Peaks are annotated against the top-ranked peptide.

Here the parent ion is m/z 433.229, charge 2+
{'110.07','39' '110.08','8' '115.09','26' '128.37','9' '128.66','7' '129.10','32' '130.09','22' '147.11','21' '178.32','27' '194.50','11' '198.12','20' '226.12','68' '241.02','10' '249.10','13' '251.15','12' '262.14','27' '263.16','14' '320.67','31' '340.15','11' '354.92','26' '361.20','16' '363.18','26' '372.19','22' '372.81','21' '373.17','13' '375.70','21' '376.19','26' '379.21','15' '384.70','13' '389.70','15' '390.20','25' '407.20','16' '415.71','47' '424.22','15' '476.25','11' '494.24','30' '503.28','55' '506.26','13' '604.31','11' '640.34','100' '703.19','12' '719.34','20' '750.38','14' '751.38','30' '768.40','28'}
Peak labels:
mz,ion
147.11,y1 +K
262.14,y2 +D
390.20,y3 +Q
503.28,y4 +L
640.34,y5 +H
320.67,y5^2
768.40,y6 +Q
384.70,y6^2
226.12,b2 +PQ
363.18,b3 +H
476.25,b4 +L
604.31,b5 +Q
719.34,b6 +D
129.10,y1-18
130.09,y1-17
372.19,y3-18
373.17,y3-17
750.38,y6-18
751.38,y6-17
375.70,y6-18^2
376.19,y6-17^2
198.12,a2
424.22,precursor-18^2
251.15,int(HL)
379.21,int(QHL)
494.24,int(HLQD)
110.07,immonium H
Leading candidate: PQHLQDK
Certainty: 99%
Mods: none
Elemental formula: C37H60N12O12
Intensity explained: 71%
Bonds covered: 6 of 6
Measured neutral mass: 864.443 Da
Specificity: one end was not made by the enzyme

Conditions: Organisms in this study: Yarrowia lipolytica and Rhodotorula toruloides. Sample details: strain: IFO0880; material: cells; method: label-free data-dependent acquisition, Orbitrap Fusion Lumos. Cleaved with trypsin. Frag. method: HCD.